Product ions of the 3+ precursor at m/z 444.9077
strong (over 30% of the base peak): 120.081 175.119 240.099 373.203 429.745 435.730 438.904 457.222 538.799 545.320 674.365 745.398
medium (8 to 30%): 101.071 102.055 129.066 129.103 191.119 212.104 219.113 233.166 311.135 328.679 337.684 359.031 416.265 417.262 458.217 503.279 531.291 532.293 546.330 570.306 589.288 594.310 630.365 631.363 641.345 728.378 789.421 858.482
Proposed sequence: QQAFIAEQNKR
Certainty: 99%
Mods: none
Explained intensity: 72%
Bond coverage: 8 of 10
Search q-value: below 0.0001
Organism: Nitratidesulfovibrio vulgaris
Neutral mass: 1331.701 Da
Order not fixed by the main ion series: N9-K10
Labelled peaks: {"175.12": "y(1)", "417.26": "y(3)", "545.32": "y(4)", "674.37": "y(5)", "337.68": "y(5)++", "745.40": "y(6)", "373.20": "y(6)++", "858.48": "y(7)", "429.75": "y(7)++", "503.28": "y(8)++", "538.80": "y(9)++", "328.68": "y(5)-H2O++", "728.38": "y(6)-NH3", "594.31": "y(10)-NH3++", "240.10": "b(2)-NH3", "311.14": "b(3)-NH3", "457.22": "b(4)-H2O", "570.31": "b(5)-H2O", "641.35": "b(6)-H2O", "101.07": "a(1)", "438.90": "parent-H2O+++", "191.12": "int. AF-CO", "219.11": "int. AF", "102.06": "immonium E", "120.08": "immonium F"}

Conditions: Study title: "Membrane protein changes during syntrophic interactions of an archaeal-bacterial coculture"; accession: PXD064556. Organisms in this study: Nitratidesulfovibrio vulgaris str. Hildenborough and Methanococcus maripaludis S2. Recorded for this sample: material: whole cells; medium: CCMA medium, anaerobic, 37 °C; time: stationary phase. Protease: trypsin. Instrument: Orbitrap Exploris 480 (fragmentation by HCD).